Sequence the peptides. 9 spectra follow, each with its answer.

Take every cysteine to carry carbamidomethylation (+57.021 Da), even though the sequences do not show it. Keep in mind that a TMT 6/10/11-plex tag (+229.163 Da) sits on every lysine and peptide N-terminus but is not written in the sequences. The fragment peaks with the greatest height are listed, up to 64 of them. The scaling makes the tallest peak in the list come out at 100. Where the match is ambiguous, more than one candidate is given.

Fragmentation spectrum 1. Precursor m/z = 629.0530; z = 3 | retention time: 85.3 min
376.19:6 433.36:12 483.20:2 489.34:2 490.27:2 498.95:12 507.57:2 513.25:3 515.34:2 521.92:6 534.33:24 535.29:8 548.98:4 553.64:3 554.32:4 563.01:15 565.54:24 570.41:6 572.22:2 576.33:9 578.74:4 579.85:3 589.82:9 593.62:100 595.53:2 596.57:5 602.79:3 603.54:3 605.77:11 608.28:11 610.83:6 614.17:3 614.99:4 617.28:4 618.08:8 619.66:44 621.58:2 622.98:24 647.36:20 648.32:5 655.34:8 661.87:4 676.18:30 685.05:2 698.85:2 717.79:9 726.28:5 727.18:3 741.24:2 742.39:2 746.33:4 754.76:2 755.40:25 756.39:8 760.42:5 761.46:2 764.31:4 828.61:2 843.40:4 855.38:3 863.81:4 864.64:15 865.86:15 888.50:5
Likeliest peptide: QGRPLFNPVASLK
How sure: 90%
Modified residues: only the fixed ones
Elemental formula: C81[13C]8H147N21[15N]2O21
Calculated monoisotopic mass: 1884.1351 Da
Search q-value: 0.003
Protein match: Transcription termination factor 2, mitochondrial (Mterf2, Q8BKY8)
Fragment ions:
mz,ion
376.19,y1
489.34,y2
576.33,y3
619.66,b9++
622.98,p-H2O+++
647.36,y4
648.32,y4 iso1
755.40,b12++ or y12-H2O++
843.40,y6

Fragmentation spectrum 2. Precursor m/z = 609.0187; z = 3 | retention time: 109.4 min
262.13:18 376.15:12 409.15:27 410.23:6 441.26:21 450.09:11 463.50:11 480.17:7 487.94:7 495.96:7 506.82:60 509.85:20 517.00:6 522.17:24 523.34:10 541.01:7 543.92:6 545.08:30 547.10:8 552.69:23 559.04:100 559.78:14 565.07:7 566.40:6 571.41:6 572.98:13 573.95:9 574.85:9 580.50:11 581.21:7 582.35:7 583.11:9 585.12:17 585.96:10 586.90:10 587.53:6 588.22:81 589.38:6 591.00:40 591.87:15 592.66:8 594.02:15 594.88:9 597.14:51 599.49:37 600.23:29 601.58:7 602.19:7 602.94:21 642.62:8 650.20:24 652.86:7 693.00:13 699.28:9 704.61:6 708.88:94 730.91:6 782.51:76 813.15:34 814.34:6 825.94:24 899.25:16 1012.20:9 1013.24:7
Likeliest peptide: IQDLSLLYQLFSR
How sure: 90%
Modified residues: only the fixed ones
Elemental formula: C82[13C]4H138N19[15N]O23
Calculated monoisotopic mass: 1824.0348 Da
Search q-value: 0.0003
Protein match: Cullin-4B (Cul4b, A2A432)
Fragment ions:
mz,ion
262.13,y2
409.15,y3
410.23,y3 iso1
441.26,b6-H2O++
450.09,b6++
463.50,y7++
506.82,b7++
522.17,y4
523.34,y4 iso1
588.22,b8++
602.94,p-H2O+++
650.20,y5
699.28,b4
708.88,b10++
782.51,b11++
813.15,y6
814.34,y6 iso1
825.94,b12++
899.25,b6

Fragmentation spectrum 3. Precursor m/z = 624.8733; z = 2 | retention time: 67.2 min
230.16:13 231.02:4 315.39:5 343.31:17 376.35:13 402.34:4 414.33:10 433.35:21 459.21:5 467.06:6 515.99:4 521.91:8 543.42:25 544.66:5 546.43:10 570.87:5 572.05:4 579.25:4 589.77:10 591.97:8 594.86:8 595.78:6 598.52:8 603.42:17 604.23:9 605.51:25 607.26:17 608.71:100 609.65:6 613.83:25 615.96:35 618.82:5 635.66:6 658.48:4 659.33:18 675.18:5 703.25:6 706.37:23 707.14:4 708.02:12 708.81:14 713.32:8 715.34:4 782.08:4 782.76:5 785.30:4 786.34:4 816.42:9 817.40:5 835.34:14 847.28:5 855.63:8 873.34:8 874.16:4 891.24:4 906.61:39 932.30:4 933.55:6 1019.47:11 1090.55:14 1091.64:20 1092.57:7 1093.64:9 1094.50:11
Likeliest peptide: LAECIGK
How sure: 99%
Modified residues: only the fixed ones
Elemental formula: C49[13C]8H99N11[15N]2O15S
Calculated monoisotopic mass: 1247.7313 Da
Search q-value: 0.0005
Protein match: E3 ubiquitin-protein ligase MYCBP2 (Mycbp2, Q7TPH6)
Fragment ions:
mz,ion
315.39,a1
343.31,b1
376.35,y1
414.33,b2
433.35,y2
543.42,b3
546.43,y3
615.96,p-H2O++
706.37,y4
816.42,b5
906.61,y6

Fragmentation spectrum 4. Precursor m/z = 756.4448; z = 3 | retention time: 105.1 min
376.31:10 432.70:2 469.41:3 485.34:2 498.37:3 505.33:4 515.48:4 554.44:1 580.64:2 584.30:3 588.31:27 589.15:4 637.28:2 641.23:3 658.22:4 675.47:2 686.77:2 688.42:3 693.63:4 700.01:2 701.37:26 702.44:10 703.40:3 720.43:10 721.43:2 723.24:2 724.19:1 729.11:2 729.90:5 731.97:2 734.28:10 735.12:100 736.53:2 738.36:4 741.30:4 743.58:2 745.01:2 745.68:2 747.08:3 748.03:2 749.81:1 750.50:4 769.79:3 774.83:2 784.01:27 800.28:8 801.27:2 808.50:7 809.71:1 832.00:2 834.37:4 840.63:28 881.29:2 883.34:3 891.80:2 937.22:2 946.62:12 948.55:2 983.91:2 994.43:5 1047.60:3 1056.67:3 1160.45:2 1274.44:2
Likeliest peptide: AALVGGTTM[+15.9949]IIGHVLPDK
How sure: 99%
Modified residues: oxidation on M9
Elemental formula: C96[13C]8H177N23[15N]2O28S
Calculated monoisotopic mass: 2266.3125 Da
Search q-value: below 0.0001
Protein match: Dihydropyrimidinase-related protein 5 (Dpysl5, Q9EQF6)
Fragment ions:
mz,ion
376.31,y1
469.41,y6++
485.34,b3
584.30,b4
588.31,y3
589.15,y3 iso1
641.23,b5
701.37,y4
702.44,y4 iso1
734.28,b13++
735.12,y11++
750.50,p-H2O+++
784.01,b14++
840.63,b15++
946.62,b17++
983.91,y17++
994.43,y7
1047.60,b9
1160.45,b10

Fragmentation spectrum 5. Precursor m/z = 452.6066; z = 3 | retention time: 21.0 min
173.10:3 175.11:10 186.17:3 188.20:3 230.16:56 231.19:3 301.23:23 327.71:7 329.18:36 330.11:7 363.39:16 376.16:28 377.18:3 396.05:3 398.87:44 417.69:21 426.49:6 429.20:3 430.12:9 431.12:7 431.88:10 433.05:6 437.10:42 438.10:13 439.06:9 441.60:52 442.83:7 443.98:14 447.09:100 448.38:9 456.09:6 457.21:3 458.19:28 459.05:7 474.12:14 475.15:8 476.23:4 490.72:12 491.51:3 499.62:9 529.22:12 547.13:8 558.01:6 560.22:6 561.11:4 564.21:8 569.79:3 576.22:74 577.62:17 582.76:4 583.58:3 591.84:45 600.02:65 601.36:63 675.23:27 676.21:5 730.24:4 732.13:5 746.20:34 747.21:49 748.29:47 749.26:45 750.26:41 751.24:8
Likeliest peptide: ESHAAALAK
How sure: 90%
Modified residues: only the fixed ones
Elemental formula: C54[13C]8H104N14[15N]2O17
Calculated monoisotopic mass: 1354.7974 Da
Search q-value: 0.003
Protein match: Small G protein signaling modulator 1 (Sgsm1, Q8BPQ7)
Fragment ions:
mz,ion
363.39,b5++
376.16,y1
377.18,y1 iso1
398.87,b6++
499.62,y8++

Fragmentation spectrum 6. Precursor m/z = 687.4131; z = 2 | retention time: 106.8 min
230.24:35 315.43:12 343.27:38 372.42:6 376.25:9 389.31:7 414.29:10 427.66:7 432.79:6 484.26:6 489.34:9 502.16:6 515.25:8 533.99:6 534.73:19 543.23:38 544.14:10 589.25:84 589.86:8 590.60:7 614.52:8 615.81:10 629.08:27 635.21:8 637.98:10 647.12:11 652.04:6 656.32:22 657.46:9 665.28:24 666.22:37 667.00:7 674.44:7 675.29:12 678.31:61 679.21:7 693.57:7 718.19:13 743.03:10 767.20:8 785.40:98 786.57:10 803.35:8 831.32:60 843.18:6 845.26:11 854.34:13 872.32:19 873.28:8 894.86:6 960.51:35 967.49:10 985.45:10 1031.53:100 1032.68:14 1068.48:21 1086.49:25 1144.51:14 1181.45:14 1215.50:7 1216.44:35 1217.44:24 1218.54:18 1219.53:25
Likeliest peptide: IAELESLTLR
How sure: 99%
Modified residues: only the fixed ones
Elemental formula: C58[13C]4H109N14[15N]O19
Calculated monoisotopic mass: 1372.8129 Da
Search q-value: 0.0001
Protein match: ERC protein 2 (Erc2, Q6PH08)
Fragment ions:
mz,ion
343.27,b1
389.31,y3
414.29,b2
484.26,y4-H2O
502.16,y4
515.25,a3
543.23,b3
544.14,b3 iso1
589.25,y5
656.32,b4
657.46,b4 iso1
678.31,p-H2O++
718.19,y6
785.40,b5
786.57,b5 iso1
831.32,y7
854.34,b6-H2O
872.32,b6
873.28,b6 iso1
960.51,y8
967.49,b7-H2O
985.45,b7
1031.53,y9
1032.68,y9 iso1
1068.48,b8-H2O
1086.49,b8

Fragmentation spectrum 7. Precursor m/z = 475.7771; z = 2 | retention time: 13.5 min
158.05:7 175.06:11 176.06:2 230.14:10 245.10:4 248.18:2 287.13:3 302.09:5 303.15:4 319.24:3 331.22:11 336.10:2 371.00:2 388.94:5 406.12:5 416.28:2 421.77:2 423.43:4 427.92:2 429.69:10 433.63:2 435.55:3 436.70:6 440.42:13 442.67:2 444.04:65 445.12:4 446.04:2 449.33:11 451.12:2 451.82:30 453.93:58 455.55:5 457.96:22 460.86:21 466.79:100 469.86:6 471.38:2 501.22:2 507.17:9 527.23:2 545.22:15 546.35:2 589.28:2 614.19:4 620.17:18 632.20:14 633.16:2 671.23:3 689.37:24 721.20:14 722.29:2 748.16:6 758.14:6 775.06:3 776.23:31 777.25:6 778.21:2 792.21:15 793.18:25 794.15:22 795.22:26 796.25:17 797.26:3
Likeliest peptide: TLTSGSR
How sure: 99%
Modified residues: only the fixed ones
Elemental formula: C36[13C]4H72N11[15N]O14
Calculated monoisotopic mass: 949.5395 Da
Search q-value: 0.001
Protein match: BTB/POZ domain-containing protein KCTD16 (Kctd16, Q5DTY9)
Fragment ions:
mz,ion
158.05,y1-NH3
175.06,y1
319.24,y3
331.22,b1
406.12,y4
416.28,a2
444.04,b2
445.12,b2 iso1
466.79,p-H2O++
507.17,y5
527.23,b3-H2O
545.22,b3
546.35,b3 iso1
614.19,b4-H2O
620.17,y6
632.20,b4
633.16,b4 iso1
671.23,b5-H2O
689.37,b5
776.23,b6
777.25,b6 iso1

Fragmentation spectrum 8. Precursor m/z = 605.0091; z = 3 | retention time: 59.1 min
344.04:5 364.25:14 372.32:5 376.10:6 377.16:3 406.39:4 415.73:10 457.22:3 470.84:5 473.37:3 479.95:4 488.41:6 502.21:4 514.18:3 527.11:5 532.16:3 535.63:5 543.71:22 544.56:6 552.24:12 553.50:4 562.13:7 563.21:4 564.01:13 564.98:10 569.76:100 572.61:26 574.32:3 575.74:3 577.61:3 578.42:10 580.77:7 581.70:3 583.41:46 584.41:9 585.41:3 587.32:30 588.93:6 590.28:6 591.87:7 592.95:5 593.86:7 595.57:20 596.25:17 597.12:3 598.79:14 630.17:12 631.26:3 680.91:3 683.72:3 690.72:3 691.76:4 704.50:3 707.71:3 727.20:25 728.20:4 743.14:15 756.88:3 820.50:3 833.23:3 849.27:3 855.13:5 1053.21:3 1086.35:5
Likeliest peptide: SSLIISQQPQAQQR
How sure: 90%
Modified residues: only the fixed ones
Elemental formula: C74[13C]4H134N23[15N]O25
Calculated monoisotopic mass: 1812.0057 Da
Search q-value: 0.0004
Protein match: Sorbin and SH3 domain containing 1 (Sorbs1, A0A668KL65)
Fragment ions:
mz,ion
364.25,y6++
376.10,a2
415.73,b6++
502.21,y4
543.71,b8++
583.41,b9-H2O++ or y10-H2O++
598.79,p-H2O+++
630.17,y5 or b4
727.20,y6
728.20,y6 iso1
743.14,b5
855.13,y7
1086.35,b8

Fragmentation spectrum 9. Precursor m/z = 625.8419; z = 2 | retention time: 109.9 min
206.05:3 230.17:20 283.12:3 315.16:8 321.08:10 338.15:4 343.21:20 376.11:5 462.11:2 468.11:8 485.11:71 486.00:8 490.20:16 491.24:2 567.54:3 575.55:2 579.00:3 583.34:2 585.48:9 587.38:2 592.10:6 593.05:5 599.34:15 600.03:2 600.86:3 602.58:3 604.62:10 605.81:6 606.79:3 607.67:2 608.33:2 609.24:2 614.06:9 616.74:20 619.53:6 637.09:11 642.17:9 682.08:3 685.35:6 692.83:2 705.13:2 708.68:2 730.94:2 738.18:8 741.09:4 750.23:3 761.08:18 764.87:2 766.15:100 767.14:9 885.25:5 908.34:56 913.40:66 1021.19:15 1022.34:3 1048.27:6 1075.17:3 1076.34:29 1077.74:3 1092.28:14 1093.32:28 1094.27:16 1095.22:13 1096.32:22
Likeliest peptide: LFFEFYR
How sure: 99%
Modified residues: only the fixed ones
Elemental formula: C61[13C]4H88N11[15N]O13
Calculated monoisotopic mass: 1249.6698 Da
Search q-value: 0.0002
Fragment ions:
mz,ion
315.16,a1
321.08,y2-NH3
338.15,y2
343.21,b1
462.11,a2
468.11,y3-NH3
485.11,y3
486.00,y3 iso1
490.20,b2
491.24,b2 iso1
609.24,a3
614.06,y4
616.74,p-H2O++
637.09,b3
761.08,y5
766.15,b4
767.14,b4 iso1
908.34,y6
913.40,b5
1076.34,b6

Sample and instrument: Organism of origin: Mus musculus. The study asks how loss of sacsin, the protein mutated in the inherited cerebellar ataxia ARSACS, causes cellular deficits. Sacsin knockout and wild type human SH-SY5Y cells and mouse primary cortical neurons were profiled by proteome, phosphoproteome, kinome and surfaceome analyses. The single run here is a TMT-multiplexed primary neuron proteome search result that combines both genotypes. The protease here was trypsin. Fragmentation used: CID. Fragments were measured at unit resolution, so match them within 0.5 m/z.